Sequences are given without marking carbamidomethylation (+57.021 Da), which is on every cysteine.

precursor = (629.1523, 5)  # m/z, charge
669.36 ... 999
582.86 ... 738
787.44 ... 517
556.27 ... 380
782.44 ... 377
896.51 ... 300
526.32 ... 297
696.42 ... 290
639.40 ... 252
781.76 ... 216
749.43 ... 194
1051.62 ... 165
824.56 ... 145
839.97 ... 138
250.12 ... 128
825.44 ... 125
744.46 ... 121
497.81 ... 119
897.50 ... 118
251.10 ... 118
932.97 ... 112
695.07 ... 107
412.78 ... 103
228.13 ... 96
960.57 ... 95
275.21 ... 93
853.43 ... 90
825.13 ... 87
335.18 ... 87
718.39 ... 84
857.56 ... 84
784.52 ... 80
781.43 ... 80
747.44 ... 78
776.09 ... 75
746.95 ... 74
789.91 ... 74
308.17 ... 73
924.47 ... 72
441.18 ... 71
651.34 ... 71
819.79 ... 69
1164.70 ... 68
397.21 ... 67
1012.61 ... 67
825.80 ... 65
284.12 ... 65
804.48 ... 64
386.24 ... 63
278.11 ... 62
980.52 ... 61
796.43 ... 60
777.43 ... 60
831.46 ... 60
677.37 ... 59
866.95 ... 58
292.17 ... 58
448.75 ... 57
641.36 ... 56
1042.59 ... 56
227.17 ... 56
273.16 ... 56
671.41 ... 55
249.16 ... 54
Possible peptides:
* SGKPADLLNYYKIDATNIIGHIQEVLKK (confident, 99%)
Modifications: none; Chemical formula: C143H233N37O42; Theoretical neutral mass: 3140.7234 Da; Intensity explained: 78%; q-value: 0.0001; Species: Psylliodes chrysocephalus; Residues whose order the peaks leave open: S1-K3, P4-D6, H21-I22, Q23-L26
Peak identities: 227.17 = internal-LL; 228.13 = internal-LN; 250.12 = internal-NY-CO; 273.16 = b_3; 275.21 = y_2; 278.11 = internal-NY; 284.12 = internal-PAD; 292.17 = internal-YK; 308.17 = internal-IGH; 335.18 = b_7++; 397.21 = internal-PADL; 441.18 = internal-NYY; 448.75 = b_9++; 497.81 = y_8++; 526.32 = y_9++; 556.27 = b_6; 582.86 = y_10++; 639.40 = y_11++; 641.36 = a_7; 651.34 = b_7-H2O; 669.36 = b_7; 695.07 = y_18+++; 696.42 = y_12++; 744.46 = y_6; 746.95 = y_13++; 749.43 = y_19+++; 782.44 = b_8; 787.44 = y_20+++; 789.91 = b_14++; 825.13 = y_21+++; 825.44 = b_15++; 831.46 = y_15-NH3++; 839.97 = y_15++; 866.95 = b_16-H2O++; 896.51 = y_16++; 924.47 = b_17-NH3++; 932.97 = b_17++; 960.57 = y_17++; 980.52 = b_18-H2O++; 1051.62 = y_9; 1164.70 = y_10

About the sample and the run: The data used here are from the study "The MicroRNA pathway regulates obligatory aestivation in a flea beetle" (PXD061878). Organism: Psylliodes chrysocephalus. The proteins were cleaved with trypsin. The spectra come from Q Exactive, and fragmentation was by HCD.